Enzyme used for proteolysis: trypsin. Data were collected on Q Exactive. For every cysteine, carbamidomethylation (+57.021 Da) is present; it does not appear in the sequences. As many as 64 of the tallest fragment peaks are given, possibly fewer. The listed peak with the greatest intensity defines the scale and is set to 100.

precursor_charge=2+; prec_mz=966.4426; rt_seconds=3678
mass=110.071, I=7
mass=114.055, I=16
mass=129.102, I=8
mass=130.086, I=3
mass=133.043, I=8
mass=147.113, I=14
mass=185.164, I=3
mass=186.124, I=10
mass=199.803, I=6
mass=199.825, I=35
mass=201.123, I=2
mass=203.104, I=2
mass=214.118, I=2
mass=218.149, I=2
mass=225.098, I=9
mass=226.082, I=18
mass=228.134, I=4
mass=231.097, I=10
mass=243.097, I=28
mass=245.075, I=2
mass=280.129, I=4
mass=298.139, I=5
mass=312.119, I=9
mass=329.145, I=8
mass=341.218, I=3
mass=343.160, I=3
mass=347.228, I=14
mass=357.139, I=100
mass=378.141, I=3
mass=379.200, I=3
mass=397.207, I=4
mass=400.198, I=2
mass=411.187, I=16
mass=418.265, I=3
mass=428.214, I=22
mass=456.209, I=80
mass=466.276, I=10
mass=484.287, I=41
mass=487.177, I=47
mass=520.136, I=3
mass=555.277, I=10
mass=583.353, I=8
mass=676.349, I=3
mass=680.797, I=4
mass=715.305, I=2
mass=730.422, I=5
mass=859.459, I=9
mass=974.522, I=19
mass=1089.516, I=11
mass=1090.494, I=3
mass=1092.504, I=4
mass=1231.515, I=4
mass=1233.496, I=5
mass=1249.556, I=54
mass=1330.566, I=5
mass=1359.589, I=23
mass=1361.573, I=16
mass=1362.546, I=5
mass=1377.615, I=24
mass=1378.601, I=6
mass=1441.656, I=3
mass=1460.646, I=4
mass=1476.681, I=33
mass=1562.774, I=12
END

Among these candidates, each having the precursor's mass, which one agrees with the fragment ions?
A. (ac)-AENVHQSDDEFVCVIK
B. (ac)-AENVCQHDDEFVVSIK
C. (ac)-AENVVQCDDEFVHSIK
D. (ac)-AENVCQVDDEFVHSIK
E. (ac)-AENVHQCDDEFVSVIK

Answer: C

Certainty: almost certain
Interpreted peaks: 110.07 imm. H, 114.06 b1, 129.10 y1-H2O, 130.09 y1-NH3, 133.04 imm. C(cam), 147.11 y1, 186.12 int NV-CO, 201.12 int SI, 214.12 int NV, 225.10 int HS, 228.13 int VQ, 243.10 b2, 245.08 int DE, 329.15 a3, 343.16 int ENV, 347.23 y3, 357.14 b3, 428.21 a4, 456.21 b4, 466.28 y4-H2O, 484.29 y4, 520.14 int CDDE, 555.28 b5, 583.35 y5, 680.80 y11-NH3++, 730.42 y6, 859.46 y7, 1089.52 y9, 1249.56 y10, 1359.59 y11-H2O, 1377.62 y11, 1476.68 y12